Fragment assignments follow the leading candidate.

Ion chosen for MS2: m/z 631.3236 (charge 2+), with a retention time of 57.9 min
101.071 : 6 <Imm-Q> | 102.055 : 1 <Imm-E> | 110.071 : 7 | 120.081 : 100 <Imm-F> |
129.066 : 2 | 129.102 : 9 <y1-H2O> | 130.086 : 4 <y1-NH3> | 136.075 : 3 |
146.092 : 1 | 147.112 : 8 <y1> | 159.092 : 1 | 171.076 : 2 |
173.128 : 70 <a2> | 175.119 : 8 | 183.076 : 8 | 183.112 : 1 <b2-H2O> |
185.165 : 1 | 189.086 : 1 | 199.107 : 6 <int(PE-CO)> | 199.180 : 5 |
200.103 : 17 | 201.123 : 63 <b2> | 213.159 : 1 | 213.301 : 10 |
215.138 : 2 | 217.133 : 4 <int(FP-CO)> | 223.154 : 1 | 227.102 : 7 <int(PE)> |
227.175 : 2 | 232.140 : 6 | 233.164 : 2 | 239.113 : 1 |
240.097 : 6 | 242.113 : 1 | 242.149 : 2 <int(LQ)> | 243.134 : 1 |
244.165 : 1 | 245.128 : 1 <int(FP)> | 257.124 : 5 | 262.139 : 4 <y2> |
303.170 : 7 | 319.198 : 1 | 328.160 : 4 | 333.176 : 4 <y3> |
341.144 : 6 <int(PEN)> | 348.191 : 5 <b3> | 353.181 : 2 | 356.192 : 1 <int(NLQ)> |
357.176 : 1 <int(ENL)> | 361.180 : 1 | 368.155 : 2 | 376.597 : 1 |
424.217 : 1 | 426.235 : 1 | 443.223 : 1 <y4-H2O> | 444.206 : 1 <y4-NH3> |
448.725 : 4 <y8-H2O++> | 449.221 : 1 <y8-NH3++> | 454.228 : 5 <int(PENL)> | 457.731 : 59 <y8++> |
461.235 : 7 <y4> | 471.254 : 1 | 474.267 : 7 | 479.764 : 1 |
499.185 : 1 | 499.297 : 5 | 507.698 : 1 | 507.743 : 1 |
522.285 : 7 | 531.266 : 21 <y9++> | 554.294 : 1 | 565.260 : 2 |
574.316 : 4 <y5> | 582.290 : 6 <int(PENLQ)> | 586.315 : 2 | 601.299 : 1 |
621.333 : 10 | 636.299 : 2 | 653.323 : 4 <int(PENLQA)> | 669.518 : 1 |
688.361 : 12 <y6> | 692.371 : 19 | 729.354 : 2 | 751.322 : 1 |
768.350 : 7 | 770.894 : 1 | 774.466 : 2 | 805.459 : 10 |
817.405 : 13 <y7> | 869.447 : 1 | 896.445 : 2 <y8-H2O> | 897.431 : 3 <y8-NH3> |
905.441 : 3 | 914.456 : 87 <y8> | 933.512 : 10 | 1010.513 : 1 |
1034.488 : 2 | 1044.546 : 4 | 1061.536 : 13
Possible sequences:
1) SLFPENLQADK	very strong
Modifications: none
Elemental formula: C56H88N14O19
Matched intensity: 69%
Backbone bonds with an ion: 9 of 10
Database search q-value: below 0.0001
Source protein: Unconventional myosin-Ie (Myo1e, E9Q634)
Residues: 544-554
Organism: Mus musculus
Measured neutral mass: 1260.633 Da
Order taken from the database: S1-L2
Probable second peptide in the scan: AQQQLAFLEGR, charge 2, m/z 630.84; its peaks: y1 = 175.119, b2 = 200.103, y2 = 232.140, b3 = 328.160, y3 = 361.180, y4 = 474.267, y5 = 621.333, y6 = 692.371, y7 = 805.459, y8 = 933.512

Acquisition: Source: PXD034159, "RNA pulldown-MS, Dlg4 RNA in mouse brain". The sample was prepared from Mus musculus. The sample: material: brain lysate; extract: RNA pulldown eluate (biotin elution). Digestion was done with trypsin. Instrument used: Q Exactive HF.